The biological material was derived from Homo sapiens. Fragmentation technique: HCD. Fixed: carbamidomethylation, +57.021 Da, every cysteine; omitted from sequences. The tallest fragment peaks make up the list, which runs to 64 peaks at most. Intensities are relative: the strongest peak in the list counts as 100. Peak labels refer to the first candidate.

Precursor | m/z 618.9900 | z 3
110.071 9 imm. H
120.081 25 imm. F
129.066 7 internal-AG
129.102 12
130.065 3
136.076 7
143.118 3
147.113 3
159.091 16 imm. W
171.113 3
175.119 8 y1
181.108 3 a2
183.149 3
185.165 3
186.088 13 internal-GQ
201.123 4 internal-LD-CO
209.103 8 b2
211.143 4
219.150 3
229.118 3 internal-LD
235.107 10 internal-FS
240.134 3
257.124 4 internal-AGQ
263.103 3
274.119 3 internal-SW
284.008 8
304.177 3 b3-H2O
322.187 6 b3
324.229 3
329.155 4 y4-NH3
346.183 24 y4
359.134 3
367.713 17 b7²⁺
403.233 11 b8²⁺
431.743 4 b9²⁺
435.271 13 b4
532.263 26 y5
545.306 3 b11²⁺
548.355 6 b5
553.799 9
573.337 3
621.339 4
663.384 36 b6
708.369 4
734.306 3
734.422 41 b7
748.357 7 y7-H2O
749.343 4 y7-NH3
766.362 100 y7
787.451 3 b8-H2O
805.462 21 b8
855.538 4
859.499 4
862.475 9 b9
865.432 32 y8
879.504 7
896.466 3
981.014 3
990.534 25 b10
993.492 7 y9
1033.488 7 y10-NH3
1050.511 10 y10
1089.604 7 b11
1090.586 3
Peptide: HALLLDAAGQVFSWGGGR (confidence 0.99)
Monoisotopic mass: 1853.9537 Da; Precursor error: -3.0 ppm; Bonds covered: 13 of 17; Taxon: Homo sapiens; Neutral mass: 1853.948 Da; Order taken from the database: H1-A2, F12-S13